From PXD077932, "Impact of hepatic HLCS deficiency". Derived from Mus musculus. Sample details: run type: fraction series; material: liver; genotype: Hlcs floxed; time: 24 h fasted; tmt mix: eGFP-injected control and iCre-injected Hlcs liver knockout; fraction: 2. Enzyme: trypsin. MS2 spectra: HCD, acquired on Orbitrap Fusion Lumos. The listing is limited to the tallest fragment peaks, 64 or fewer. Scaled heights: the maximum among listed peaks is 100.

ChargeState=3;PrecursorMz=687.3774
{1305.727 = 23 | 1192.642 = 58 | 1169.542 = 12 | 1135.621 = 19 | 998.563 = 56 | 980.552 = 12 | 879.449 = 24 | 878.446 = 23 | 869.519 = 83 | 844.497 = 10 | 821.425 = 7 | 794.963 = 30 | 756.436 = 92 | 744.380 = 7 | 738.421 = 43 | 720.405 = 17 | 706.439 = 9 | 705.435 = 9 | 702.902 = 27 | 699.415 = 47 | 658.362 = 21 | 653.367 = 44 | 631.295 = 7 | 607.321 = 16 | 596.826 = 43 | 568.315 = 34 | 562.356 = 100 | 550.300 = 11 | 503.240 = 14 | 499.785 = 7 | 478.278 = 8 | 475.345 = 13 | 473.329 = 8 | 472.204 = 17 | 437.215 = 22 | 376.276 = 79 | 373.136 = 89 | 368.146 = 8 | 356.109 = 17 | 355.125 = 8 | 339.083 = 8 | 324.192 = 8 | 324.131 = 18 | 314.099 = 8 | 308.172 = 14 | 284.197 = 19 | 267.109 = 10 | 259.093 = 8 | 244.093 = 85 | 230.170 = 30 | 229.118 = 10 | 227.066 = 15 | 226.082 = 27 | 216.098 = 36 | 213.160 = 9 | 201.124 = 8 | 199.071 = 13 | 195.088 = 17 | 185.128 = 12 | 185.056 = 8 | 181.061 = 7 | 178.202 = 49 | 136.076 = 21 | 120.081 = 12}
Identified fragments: 185.128 = LA internal, 195.088 = GH internal, 201.124 = EV-CO internal, 213.160 = VL internal, 216.098 = a2, 226.082 = b2-H2O, 227.066 = b2-NH3, 229.118 = EV internal, 230.170 = whole tag, 244.093 = b2, 259.093 = EE internal, 267.109 = HE internal, 284.197 = VLA internal, 308.172 = LGH internal, 324.131 = GHE internal, 355.125 = b3-H2O, 356.109 = b3-NH3, 373.136 = b3, 376.276 = y1, 437.215 = LGHE internal, 472.204 = b4, 499.785 = y6^2, 562.356 = y2, 568.315 = y7^2, 596.826 = y8^2, 653.367 = y9^2, 699.415 = y3, 702.902 = y10^2, 738.421 = y11^2, 756.436 = y4, 794.963 = y12^2, 844.497 = y13^2, 869.519 = y5, 980.552 = y6-H2O, 998.563 = y6, 1135.621 = y7, 1192.642 = y8, 1305.727 = y9
Rank 1: NEEVLAVLGHELGHWK(+229.16)
Confidence in the match: 0.99
Other contenders: none found
Formula: C91[13C]4H147N24[15N]O26
Mass error: +2.4 ppm
Share of listed intensity explained: 79%
Backbone bonds with an ion: 14 of 15
From protein: CAAX prenyl protease 1 homolog (Zmpste24, Q80W54)
Location: 326-341
Stretches of unproven order: N1-E2